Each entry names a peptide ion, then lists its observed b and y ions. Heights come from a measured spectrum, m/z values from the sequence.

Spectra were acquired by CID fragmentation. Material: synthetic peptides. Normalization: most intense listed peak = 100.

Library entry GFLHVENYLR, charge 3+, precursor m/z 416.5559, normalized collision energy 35
(205.097,7) <b2>
(226.137,1) <y3²⁺>
(283.158,2) <y4²⁺>
(288.203,8) <y2>
(342.179,5) <b6²⁺>
(397.214,4) <y6²⁺>
(399.201,4) <b7²⁺>
(451.266,5) <y3>
(465.743,5) <y7²⁺>
(480.732,3) <b8²⁺>
(522.285,100) <y8²⁺>
(565.309,5) <y4>
(683.351,2) <b6>

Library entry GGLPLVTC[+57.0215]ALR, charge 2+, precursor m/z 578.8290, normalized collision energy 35
(175.119,1) <y1>
(228.134,2) <b3>
(288.203,2) <y2>
(359.240,1) <y3>
(438.271,4) <b5>
(465.266,100) <y8²⁺>
(519.271,4) <y4>
(521.807,3) <y9²⁺>
(537.340,10) <b6>
(550.318,7) <y10²⁺>
(620.318,13) <y5>
(638.387,3) <b7>
(719.387,7) <y6>
(832.471,2) <y7>
(869.455,2) <b9>
(929.524,11) <y8>
(982.539,4) <b10>

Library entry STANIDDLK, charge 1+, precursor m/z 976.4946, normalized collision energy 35
(374.167,14) <b4>
(375.224,32) <y3>
(487.251,35) <b5>
(490.251,51) <y4>
(602.278,15) <b6>
(603.335,29) <y5>
(717.305,100) <b7>
(788.415,39) <y7>
(830.389,45) <b8>
(889.463,5) <y8>

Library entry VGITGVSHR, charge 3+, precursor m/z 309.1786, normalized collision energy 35
(157.097,7) <b2>
(175.119,3) <y1>
(200.109,3) <y3²⁺>
(249.643,1) <y4²⁺>
(270.181,1) <b3>
(278.154,4) <y5²⁺>
(328.677,21) <y6²⁺>
(371.229,1) <b4>
(376.208,3) <b8²⁺>
(385.219,41) <y7²⁺>
(399.210,6) <y3>
(413.730,100) <y8²⁺>
(428.250,3) <b5>
(555.300,2) <y5>

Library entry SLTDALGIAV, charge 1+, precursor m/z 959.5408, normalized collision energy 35
(472.313,2) <y5>
(601.319,7) <b6>
(658.341,14) <b7>
(759.425,1) <y8>
(771.425,100) <b8>
(842.462,57) <b9>

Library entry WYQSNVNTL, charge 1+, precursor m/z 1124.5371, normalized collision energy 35
(478.208,9) <b3>
(560.304,3) <y5>
(565.241,5) <b4>
(647.336,9) <y6>
(679.283,15) <b5>
(775.394,24) <y7>
(778.352,100) <b6>
(892.395,30) <b7>
(938.458,3) <y8>
(993.442,48) <b8>

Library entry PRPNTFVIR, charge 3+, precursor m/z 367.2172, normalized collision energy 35
(175.119,40) <y1>
(254.161,20) <b2>
(267.674,15) <y4²⁺>
(283.656,20) <b5²⁺>
(288.203,40) <y2>
(357.190,50) <b6²⁺>
(387.271,100) <y3>
(406.724,10) <b7²⁺>
(423.745,15) <y7²⁺>
(465.257,10) <b4>
(534.340,20) <y4>
(566.305,20) <b5>

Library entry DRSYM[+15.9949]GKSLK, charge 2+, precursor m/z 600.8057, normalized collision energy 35
(347.229,21) <y3>
(427.695,7) <b7²⁺>
(465.242,3) <y8²⁺>
(471.211,14) <b8²⁺>
(522.231,14) <b4>
(527.753,21) <b9²⁺>
(532.345,3) <y5>
(543.292,100) <y9²⁺>
(669.266,14) <b5>
(679.381,3) <y6>
(726.288,7) <b6>
(854.383,31) <b7>
(941.415,3) <b8>
(1054.499,14) <b9>

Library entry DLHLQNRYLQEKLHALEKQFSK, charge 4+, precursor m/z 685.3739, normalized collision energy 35
(234.145,5) <y2>
(366.177,36) <b3>
(381.213,9) <y3>
(439.236,9) <b7²⁺>
(440.250,5) <y7²⁺>
(475.769,18) <y8²⁺>
(479.261,14) <b4>
(509.272,9) <y4>
(520.767,14) <b8²⁺>
(529.295,5) <y13³⁺>
(544.298,36) <y9²⁺>
(566.989,5) <y14³⁺>
(577.309,18) <b9²⁺>
(596.988,27) <b14³⁺>
(600.840,9) <y10²⁺>
(607.320,14) <b5>
(620.667,32) <b15³⁺>
(621.344,18) <y15³⁺>
(637.367,27) <y5>
(641.339,14) <b10²⁺>
(658.362,32) <b16³⁺>
(664.888,32) <y11²⁺>
(673.378,18) <y16³⁺>
(701.376,18) <b17³⁺>
(705.860,18) <b11²⁺>
(711.392,45) <y17³⁺>
(721.363,5) <b6>
(729.409,9) <y12²⁺>
(744.075,14) <b18³⁺>
(754.078,100) <y18³⁺>
(766.409,32) <y6>
(769.907,18) <b12²⁺>
(786.761,32) <b19³⁺>
(791.773,86) <y19³⁺>
(826.449,18) <b13²⁺>
(835.784,23) <b20³⁺>
(849.981,9) <y14²⁺>
(864.794,41) <b21³⁺>
(877.464,23) <b7>
(879.493,36) <y7>
(894.979,14) <b14²⁺>
(930.497,5) <b15²⁺>
(931.512,14) <y15²⁺>
(950.531,32) <y8>
(1051.561,9) <b17²⁺>
(1087.589,9) <y9>
(1115.608,5) <b18²⁺>